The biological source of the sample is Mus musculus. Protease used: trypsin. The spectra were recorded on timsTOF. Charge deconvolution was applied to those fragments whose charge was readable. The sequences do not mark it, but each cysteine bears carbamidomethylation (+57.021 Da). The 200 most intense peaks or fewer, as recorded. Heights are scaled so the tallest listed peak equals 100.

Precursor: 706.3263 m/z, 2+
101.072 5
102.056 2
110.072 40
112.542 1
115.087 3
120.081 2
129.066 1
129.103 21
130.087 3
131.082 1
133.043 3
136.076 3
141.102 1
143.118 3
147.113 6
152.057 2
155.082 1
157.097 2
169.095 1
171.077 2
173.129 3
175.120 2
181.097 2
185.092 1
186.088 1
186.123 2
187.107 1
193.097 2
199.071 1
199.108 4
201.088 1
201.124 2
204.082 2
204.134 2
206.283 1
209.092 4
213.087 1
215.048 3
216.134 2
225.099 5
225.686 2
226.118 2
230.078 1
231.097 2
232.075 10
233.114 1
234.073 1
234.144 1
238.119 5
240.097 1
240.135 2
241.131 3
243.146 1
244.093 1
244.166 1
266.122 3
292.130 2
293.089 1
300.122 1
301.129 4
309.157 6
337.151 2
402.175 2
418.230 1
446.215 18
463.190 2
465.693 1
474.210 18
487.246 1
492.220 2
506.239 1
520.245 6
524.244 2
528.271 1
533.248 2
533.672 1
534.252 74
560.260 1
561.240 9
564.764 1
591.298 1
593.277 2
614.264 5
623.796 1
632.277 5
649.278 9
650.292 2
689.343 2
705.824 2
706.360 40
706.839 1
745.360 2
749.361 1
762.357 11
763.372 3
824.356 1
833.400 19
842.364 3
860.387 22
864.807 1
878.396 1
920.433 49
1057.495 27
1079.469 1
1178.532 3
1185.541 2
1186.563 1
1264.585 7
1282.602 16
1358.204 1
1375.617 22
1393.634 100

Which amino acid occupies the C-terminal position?
Glutamate [E].

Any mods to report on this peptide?
No, nothing to report.

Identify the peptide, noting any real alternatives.
EPGAHSALDTREE
How sure: 99%

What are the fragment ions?
534.252,y(4)
649.278,y(5)
762.357,y(6)
833.400,y(7)
920.433,y(8)
1057.495,y(9)
564.764,y(10)++
1185.541,y(11)
593.277,y(11)++
1282.602,y(12)
492.220,b(5)
650.292,b(7)
763.372,b(8)
878.396,b(9)
1264.585,b(12)
520.245,y(9)-H2O++
209.092,b(2)-H2O
337.151,b(4)-H2O
474.210,b(5)-H2O
561.240,b(6)-H2O
632.277,b(7)-H2O
745.360,b(8)-H2O
860.387,b(9)-H2O
623.796,b(12)-H2O++
102.056,a(1)
199.108,a(2)
101.072,internal-GA-CO
129.066,internal-GA
155.082,internal-PG
225.099,internal-HS
226.118,internal-PGA
266.122,internal-GAH
110.072,imm. H

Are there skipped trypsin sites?
After R11; 1 in total.

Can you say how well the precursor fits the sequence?
Computed m/z 706.3260, giving +0.4 ppm error.